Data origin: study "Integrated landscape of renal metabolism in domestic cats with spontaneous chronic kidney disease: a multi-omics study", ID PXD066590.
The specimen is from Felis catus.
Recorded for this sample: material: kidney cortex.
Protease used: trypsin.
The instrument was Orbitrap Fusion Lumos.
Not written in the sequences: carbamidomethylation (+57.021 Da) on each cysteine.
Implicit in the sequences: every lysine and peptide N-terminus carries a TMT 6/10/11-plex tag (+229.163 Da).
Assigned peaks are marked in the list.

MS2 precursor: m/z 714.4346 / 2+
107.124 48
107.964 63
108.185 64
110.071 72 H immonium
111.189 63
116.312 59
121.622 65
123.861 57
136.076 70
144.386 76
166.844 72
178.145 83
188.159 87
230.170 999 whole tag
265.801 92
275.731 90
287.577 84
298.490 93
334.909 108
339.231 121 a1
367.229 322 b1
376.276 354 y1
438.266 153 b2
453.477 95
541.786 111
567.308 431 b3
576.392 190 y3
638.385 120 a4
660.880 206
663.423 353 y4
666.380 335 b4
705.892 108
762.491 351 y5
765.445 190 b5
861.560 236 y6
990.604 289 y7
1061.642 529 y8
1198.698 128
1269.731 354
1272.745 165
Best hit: HAEVVSSIK, probability 99%
Mods: only the fixed ones; Chemical formula: C58[13C]8H112N14[15N]2O18; Intensity explained: 67%; Protein's organism: Felis catus; Observed mass: 1426.855 Da; Order not fixed by the main ion series: S7-I8